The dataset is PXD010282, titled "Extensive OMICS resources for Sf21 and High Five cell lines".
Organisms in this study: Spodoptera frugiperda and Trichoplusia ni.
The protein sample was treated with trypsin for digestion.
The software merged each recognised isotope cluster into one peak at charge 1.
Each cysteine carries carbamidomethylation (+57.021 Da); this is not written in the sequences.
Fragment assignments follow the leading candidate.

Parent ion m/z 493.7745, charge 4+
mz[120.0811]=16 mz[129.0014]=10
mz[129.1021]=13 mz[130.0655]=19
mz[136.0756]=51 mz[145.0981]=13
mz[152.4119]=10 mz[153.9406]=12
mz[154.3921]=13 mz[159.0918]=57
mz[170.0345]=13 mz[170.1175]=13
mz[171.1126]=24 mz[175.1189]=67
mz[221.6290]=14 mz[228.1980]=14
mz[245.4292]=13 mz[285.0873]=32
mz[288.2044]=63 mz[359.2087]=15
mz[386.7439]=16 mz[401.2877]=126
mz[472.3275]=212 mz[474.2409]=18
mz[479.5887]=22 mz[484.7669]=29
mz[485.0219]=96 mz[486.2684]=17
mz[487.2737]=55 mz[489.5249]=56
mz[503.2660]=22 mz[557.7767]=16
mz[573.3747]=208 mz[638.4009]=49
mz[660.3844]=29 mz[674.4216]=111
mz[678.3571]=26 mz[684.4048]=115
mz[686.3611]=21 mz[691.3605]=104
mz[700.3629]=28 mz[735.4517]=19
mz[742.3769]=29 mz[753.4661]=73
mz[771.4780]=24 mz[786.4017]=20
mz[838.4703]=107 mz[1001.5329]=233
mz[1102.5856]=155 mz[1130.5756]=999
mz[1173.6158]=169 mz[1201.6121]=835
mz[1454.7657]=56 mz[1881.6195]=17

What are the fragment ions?
Imm-Y	136.08
Imm-W	159.09
y1	175.12
b3^2	221.63
y2	288.20
y3	401.29
y4	472.33
prec-NH3^4	489.52
y5	573.37
y6	674.42
b11-H2O^2	691.36
b11^2	700.36
b12-NH3^2	742.38
y7-H2O	753.47
y7	771.48
b13^2	786.40
b6	838.47
b7	1001.53
a8	1102.59
b8	1130.58
a9	1173.62
b9	1201.61

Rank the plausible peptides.
RREPWLYEAPTTALLR
ID confidence: 99%

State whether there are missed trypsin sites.
2 in total, after R1 and R2.

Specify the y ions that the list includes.
y1, y2, y3, y4, y5, y6 and y7.

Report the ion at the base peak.
The signal at m/z 1130.5756 is annotated b8: the first 8 residues (RREPWLYE), charge 1+.